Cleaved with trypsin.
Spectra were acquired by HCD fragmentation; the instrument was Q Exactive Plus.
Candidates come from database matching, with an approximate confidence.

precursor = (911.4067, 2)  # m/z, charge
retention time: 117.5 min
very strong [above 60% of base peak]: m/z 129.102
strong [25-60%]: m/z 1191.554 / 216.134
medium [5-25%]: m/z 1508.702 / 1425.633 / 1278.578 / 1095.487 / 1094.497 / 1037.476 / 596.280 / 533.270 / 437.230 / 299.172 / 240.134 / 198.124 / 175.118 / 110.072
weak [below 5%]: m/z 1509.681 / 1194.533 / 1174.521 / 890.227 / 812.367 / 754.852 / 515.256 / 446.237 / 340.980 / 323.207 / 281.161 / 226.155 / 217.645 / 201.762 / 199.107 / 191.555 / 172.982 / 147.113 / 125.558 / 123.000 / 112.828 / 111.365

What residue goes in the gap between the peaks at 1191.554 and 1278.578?
The residue mass of serine (S) is 87.032, which matches the gap of 87.024.

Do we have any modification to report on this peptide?
Yes. Mods: phosphorylation on T3 and carbamidomethylation on C14.

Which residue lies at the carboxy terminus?
Arginine, i.e. R.

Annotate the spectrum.
y1 +R 175.118
y6 812.367
y8 +PQ 1037.476
y9 +G 1094.497
y10 +P 1191.554
y10++ 596.280
y11 +S 1278.578
y12 +F 1425.633
b2 +SK 216.134
y10-NH3 1174.521
y13-H3PO4 1508.702
y13-H3PO4++ 754.852
b2-H2O 198.124
b2-NH3 199.107
b3-H3PO4 299.172
b4-H3PO4 446.237
b5-H3PO4 533.270

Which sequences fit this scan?
  SKT(+79.97)FSPGPQSQYVC(+57.02)R (highly likely, 90%)

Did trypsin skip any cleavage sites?
1 skipped, after K2.